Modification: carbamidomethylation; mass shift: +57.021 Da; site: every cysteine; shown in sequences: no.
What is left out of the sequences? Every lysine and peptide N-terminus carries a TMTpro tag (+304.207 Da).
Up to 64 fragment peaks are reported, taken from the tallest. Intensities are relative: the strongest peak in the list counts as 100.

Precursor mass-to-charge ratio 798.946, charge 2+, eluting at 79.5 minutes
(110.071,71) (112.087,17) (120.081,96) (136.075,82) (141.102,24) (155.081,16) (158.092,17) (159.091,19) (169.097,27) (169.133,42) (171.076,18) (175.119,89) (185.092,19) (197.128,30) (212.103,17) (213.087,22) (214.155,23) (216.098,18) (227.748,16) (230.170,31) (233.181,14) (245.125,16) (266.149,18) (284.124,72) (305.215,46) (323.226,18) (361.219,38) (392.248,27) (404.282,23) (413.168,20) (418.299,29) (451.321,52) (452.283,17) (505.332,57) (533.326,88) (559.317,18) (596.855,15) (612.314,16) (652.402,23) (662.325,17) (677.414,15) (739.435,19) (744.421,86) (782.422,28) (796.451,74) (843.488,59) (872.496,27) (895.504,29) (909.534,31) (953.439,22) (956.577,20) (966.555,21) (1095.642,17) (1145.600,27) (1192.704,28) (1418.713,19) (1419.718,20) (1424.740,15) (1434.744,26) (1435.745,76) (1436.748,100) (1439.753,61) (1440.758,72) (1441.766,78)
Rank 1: FCLGLLSNVNR (almost certain)
Modifications: only the fixed ones | Formula: C64[13C]7H118N18[15N]2O19S | Intensity explained: 17% | Bonds covered: 6 of 10 | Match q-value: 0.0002 | Order not shown by the fragments: L6-N10
Peak assignments: immonium F (120.081); y1 (175.119); intact tag (305.215); b5 (895.504); b4 (782.422); y8 (872.496); immonium R-NH3 (112.087); y1-NH3 (158.092); b1 (452.283); b2 (612.314)

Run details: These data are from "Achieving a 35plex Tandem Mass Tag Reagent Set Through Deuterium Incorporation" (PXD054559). The sample was obtained from Homo sapiens. Recorded for this sample: material: cells. Proteolytic enzyme: trypsin. Peptides were fragmented with HCD.